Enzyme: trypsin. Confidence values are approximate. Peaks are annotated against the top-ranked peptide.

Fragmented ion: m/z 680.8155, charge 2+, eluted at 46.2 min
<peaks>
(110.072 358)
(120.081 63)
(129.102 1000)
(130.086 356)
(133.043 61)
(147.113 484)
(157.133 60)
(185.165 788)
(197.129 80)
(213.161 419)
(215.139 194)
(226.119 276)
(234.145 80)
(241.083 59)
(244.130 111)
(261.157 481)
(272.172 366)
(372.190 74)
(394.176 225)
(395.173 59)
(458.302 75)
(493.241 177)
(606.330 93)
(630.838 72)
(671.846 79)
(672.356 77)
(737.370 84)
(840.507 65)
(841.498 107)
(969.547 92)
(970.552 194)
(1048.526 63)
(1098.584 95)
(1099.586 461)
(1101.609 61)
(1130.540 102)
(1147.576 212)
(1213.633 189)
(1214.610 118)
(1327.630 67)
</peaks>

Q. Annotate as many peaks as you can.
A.
y1 +K 147.113
y2 +S 234.145
y3 +C(cam) 394.176
y4 +V 493.241
y5 +I 606.330
y6 +M 737.370
y1-H2O 129.102
y1-NH3 130.086
a2 215.139
imm. H 110.072
imm. C(cam) 133.043

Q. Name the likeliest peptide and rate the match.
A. ELEDHMIVC(cam)SK
Confidence: almost certain